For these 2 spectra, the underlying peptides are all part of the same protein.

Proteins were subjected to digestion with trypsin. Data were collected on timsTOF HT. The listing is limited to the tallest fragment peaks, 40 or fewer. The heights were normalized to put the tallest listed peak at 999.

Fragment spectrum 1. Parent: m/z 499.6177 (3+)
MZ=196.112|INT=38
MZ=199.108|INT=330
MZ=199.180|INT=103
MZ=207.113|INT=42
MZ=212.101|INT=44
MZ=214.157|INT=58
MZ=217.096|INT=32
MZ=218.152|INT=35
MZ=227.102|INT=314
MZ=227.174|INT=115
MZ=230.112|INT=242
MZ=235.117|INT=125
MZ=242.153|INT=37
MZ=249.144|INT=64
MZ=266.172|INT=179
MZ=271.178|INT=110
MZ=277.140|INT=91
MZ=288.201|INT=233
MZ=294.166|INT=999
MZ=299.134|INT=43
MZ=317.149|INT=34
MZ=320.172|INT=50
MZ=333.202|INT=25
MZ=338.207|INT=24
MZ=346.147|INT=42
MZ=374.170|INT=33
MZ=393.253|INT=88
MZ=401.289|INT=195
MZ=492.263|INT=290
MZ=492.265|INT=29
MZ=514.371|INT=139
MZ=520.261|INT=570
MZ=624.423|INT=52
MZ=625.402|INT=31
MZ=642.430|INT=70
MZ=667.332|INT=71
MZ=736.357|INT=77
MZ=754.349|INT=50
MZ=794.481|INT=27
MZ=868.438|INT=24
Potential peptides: {"RHPEFSTQLILR": 0.99}
Peaks accounted for:
196.112	b3++
199.108	internal PE-CO
199.180	internal LI-CO
212.101	internal TQ-H2O
227.102	internal PE
227.174	internal LI
230.112	internal TQ
235.117	internal HP
266.172	a2
271.178	y2-NH3
277.140	b2-NH3
288.201	y2
294.166	b2
374.170	internal PEF
401.289	y3
492.265	a4
514.371	y4
520.261	b4
625.402	y5-NH3
642.430	y5
667.332	b5
736.357	b6-H2O
754.349	b6

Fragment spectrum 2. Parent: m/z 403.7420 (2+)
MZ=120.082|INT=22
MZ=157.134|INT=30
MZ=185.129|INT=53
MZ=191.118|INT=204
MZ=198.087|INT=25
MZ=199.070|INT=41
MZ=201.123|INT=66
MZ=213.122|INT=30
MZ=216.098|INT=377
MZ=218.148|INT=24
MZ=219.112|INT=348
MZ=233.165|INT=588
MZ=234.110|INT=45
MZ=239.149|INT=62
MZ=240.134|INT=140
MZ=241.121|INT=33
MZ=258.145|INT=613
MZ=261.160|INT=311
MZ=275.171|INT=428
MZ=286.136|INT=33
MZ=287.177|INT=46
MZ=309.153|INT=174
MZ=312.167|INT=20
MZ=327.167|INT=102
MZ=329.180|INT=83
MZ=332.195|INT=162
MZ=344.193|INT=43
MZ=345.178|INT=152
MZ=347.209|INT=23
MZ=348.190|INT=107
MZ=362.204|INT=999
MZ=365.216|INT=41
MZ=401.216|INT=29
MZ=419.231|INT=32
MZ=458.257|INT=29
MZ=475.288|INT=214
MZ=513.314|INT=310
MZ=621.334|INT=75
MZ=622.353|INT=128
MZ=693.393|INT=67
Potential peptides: {"LAFLSQK": 0.99}
Peaks accounted for:
120.082	imm. F
157.134	a2
185.129	b2
191.118	internal AF-CO
198.087	internal SQ-H2O
201.123	internal LS
216.098	internal SQ
219.112	internal AF
233.165	internal FL-CO
258.145	y2-NH3
261.160	internal FL
275.171	y2
329.180	internal LSQ
332.195	b3
344.193	y3-H2O
345.178	y3-NH3
348.190	internal FLS
362.204	y3
419.231	internal AFLS
458.257	y4-NH3
475.288	y4
622.353	y5
693.393	y6

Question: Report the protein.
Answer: Albumin (LOC106041911, A0A8B9EC57, Anser cygnoides).

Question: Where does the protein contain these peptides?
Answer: LAFLSQK (244-250), RHPEFSTQLILR (365-376).

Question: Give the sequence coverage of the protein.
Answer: 19 of 627 amino acid residues (3%).